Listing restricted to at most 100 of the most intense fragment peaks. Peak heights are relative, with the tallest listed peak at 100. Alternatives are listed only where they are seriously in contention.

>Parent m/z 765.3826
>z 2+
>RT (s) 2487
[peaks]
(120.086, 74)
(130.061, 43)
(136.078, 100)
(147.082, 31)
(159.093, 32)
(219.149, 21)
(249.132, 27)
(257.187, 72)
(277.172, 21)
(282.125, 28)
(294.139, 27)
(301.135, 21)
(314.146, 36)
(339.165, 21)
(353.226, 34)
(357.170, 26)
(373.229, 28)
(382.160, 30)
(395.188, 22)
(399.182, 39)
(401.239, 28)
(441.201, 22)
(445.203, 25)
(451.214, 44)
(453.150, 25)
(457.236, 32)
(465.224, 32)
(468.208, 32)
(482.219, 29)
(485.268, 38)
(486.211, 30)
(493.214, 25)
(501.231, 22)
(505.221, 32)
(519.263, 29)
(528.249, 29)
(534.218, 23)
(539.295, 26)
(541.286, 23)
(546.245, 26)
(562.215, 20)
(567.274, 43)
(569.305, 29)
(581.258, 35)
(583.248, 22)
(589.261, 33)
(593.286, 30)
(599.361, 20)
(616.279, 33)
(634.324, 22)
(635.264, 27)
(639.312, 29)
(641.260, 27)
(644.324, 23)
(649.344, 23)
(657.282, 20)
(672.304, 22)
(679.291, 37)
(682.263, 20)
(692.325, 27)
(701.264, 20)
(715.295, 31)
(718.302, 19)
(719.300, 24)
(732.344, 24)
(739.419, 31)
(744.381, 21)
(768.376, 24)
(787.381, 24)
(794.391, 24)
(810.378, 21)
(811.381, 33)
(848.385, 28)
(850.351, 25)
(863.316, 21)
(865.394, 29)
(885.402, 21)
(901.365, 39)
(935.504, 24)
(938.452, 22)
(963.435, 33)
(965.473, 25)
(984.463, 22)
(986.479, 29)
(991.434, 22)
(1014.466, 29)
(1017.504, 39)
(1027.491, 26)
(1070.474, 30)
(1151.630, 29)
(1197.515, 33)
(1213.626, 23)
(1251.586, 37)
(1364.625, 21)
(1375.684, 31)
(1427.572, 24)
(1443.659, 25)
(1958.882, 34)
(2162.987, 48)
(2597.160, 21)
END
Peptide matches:
- QDLELSWNLNGLQ (confidence 85%)
- DQLELSWNLNGLQ (confidence 5%)
Monoisotopic mass: 1528.7522 Da
Error: -1.0 ppm
Bonds covered: 5 of 12
Protein: Low affinity immunoglobulin epsilon Fc receptor (FCER2, P06734)
Protein positions: 105-117
Order not fixed by the main ion series: Q1-L3, L5-N8, L9-N10, G11-L12
Fragment annotation under the best match: b4-H2O at 468.21; Imm-W at 159.09; y1 at 147.08; b4 at 486.21; b8 at 986.48; y9-NH3 at 1027.49; b3 at 357.17; b10 at 1213.63; b3-H2O at 339.17

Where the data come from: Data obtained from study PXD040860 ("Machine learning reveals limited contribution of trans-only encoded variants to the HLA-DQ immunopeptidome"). In terms of species, the sample is from Homo sapiens. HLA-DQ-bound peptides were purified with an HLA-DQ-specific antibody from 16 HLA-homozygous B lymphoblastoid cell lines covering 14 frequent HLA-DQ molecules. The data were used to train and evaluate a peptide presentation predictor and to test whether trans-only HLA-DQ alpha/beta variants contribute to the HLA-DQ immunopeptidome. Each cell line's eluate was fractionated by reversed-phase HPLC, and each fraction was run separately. Experimental condition: run type: fraction series; strain: IHW09004; material: HLA-homozygous B lymphoblastoid cells; medium: RPMI with 15% fetal bovine serum and sodium pyruvate; extract: HLA-DQ-bound peptides (SPVL3 antibody affinity eluate); fraction: RP-HPLC fraction 26. The samples were not digested with a protease. The instrument in this experiment was TripleTOF 5600.